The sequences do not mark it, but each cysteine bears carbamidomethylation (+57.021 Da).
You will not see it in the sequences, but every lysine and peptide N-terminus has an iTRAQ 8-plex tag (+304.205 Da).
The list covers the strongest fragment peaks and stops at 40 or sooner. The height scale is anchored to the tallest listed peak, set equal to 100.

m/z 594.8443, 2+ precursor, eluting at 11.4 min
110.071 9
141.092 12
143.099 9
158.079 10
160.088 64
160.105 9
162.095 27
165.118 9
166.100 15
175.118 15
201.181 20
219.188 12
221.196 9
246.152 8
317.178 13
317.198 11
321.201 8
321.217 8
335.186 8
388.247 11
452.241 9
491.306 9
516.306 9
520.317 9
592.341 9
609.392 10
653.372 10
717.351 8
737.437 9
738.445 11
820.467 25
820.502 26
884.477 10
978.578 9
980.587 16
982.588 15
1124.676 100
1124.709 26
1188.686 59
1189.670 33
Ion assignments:
175.118  y1 +R
246.152  y2 +A
609.392  y5 +HLI
737.437  y6 +Q
452.241  b1 +M(ox)
717.351  b3 +QH
592.341  y5-NH3
516.306  b2-CH4SO
110.071  Imm-H
Peptide matches: {"M(ox)QHLIAR": "90%"}
Formula: C44[13C]7H89N16[15N]O13S
Theoretical neutral mass: 1187.6752 Da
Matched intensity: 12%
From protein: Pyruvate kinase PKM (Pkm, P52480)
Protein positions: 377-383
Stretches of unproven order: none

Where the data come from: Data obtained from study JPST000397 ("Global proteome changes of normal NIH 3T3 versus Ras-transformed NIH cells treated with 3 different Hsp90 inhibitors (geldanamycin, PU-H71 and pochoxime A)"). The sample derives from Mus musculus. Conditions of this sample: material: cultured fibroblast cells; time: 24 h treatment; medium: DMEM with 10% fetal bovine serum; mixed in run: normal NIH-3T3 and Ras-transformed NIH-3T3 cells treated with vehicle (DMSO), geldanamycin, PU-H71 or pochoxime A. The enzyme used for digestion was trypsin. MS/MS acquired on TripleTOF 5600.